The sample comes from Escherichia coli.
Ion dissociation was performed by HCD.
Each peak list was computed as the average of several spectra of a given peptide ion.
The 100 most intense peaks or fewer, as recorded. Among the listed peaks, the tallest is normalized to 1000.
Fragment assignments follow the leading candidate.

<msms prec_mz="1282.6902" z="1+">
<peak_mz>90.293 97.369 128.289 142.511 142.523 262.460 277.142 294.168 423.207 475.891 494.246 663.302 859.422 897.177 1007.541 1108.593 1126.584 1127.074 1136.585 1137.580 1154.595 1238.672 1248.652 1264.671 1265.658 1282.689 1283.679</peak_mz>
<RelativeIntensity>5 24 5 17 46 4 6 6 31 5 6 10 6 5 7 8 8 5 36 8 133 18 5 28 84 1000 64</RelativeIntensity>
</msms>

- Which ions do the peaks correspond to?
  1126.584 [y9], 294.168 [b2 +RH], 423.207 [b3 +E], 494.246 [b4 +A], 1007.541 [b8], 1136.585 [b9 +E], 1108.593 [y9-H2O], 663.302 [b5-NH3], 1264.671 [prec-H2O], 1265.658 [prec-NH3], 1282.689 [prec], 1137.580 [b9 isotope], 1283.679 [prec isotope]

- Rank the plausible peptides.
  RHEAWITLEK, near certain, 99%

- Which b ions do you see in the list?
  b2, b3, b4, b8 and b9.

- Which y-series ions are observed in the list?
  y9.

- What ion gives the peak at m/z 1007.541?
  mz=1007.541; ion=b8; description=the first 8 residues (RHEAWITL), charge 1+

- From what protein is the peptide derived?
  Small ribosomal subunit protein bS1 (rpsA, P0AG67), residues 91 to 100.